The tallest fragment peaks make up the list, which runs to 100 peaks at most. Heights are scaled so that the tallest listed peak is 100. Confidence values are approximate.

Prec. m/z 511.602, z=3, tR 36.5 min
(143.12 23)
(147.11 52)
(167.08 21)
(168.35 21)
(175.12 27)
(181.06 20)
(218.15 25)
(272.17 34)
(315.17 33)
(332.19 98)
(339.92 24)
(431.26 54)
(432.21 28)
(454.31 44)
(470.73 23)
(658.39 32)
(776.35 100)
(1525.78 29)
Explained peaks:
- y1, 147.11
- y2, 218.15
- y3, 332.19
- y4, 431.26
- y6, 658.39
- b4, 432.21
- b7, 776.35
- y3-NH3, 315.17
Top candidate: KTSDQTDVNLVNAK [confident]
Mods: none
Formula: C63H109N19O25
Theoretical neutral mass: 1531.7842 Da
Matched intensity: 61%
Source protein: D-3-phosphoglycerate dehydrogenase (PHGDH, F7A9G6)
Protein positions: 388-401
Neutral mass: 1531.784 Da
Residues whose order the peaks leave open: K1-D4, Q5-D7, N9-L10

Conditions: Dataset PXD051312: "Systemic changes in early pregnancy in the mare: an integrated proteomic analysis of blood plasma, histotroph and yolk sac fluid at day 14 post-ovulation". Sample origin: Equus caballus. Plasma lysed in Na2CO3 with inhibitors, sonicated, urea/thiourea denatured, reduced (DTT), alkylated (iodoacetamide), Lys-C/trypsin digested, lipids precipitated with formic acid, desalted; processed in batches of 12; LC-MS/MS on Orbitrap (Exactive Plus / Exploris 480). Digestion enzyme: trypsin. These are HCD spectra.